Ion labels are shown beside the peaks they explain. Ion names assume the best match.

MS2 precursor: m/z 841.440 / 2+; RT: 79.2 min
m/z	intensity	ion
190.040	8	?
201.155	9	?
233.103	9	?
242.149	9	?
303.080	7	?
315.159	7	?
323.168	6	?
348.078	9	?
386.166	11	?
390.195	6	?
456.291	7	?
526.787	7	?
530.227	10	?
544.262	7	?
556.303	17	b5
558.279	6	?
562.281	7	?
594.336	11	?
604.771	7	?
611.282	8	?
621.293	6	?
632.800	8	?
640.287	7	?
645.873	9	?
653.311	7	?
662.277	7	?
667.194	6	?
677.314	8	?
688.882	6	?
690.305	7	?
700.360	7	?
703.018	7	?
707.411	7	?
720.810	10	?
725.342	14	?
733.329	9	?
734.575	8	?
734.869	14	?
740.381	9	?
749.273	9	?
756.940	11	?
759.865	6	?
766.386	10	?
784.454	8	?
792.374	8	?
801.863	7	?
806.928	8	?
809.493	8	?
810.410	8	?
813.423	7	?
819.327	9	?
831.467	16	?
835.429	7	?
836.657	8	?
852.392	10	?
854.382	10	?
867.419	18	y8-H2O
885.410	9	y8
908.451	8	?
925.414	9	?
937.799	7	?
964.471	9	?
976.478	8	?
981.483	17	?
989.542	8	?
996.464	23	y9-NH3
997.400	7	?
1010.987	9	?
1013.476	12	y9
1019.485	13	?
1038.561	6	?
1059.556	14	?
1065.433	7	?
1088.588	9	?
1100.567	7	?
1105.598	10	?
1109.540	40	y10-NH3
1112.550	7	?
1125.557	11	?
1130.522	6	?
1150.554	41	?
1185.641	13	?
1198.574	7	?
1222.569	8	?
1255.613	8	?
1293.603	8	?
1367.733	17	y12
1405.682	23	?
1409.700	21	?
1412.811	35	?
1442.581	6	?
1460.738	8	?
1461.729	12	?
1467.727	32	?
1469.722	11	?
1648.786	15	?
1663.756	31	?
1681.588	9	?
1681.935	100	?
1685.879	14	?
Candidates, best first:
  VSQLQIQFQGGFSSR (moderate, 65%)
  other (very low, 35%)
Precursor neutral mass: 1680.865 Da

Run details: Origin (species): Homo sapiens. Sample conditions: material: esophageal biopsy. The sample was digested using trypsin. Instrument: timsTOF Pro 2.